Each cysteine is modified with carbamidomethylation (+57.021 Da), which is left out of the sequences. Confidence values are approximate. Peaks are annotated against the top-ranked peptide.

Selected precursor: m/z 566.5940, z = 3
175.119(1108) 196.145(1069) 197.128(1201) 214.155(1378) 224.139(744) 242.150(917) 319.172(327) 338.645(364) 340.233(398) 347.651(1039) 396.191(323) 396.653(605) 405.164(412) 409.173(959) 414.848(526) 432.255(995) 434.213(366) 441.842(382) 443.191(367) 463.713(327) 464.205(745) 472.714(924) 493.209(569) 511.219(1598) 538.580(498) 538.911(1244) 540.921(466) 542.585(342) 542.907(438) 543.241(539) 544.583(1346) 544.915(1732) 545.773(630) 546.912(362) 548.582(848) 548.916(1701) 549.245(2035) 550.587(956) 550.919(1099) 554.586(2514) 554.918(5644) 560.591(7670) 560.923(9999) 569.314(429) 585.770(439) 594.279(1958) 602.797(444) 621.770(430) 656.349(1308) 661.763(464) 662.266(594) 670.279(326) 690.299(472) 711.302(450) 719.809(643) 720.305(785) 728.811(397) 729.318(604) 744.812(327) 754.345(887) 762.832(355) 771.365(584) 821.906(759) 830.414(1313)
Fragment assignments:
y1 +R	175.119
y3 +GS	319.172
y4 +L	432.255
y5 +H	569.314
y6 +S	656.349
y7 +D	771.365
y9²⁺ +YR	545.773
y10²⁺ +N	602.797
y12²⁺ +VD(+37.95)	728.811
b2 +QL	242.150
b7²⁺	464.205
b11²⁺	690.299
y7-NH3	754.345
y10-NH3²⁺	594.279
y11-H2O²⁺	670.279
y12-H2O²⁺	719.809
y12-NH3²⁺	720.305
b2-H2O	224.139
a2	214.155
precursor-H2O³⁺	560.591
precursor-NH3³⁺	560.923
internal NYR	434.213
y12²⁺ 13C	729.318
Peptide call: QLVDNYRDSHLGSR with a calcium ion in place of two protons (+37.947 Da) (unlocalised) (0.90)

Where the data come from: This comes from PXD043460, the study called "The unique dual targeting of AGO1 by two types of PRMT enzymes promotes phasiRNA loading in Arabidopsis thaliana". This sample is of Arabidopsis thaliana origin. The sample: extract: in-gel trypsin digest. Proteolysis was carried out with trypsin. Instrument: Q Exactive.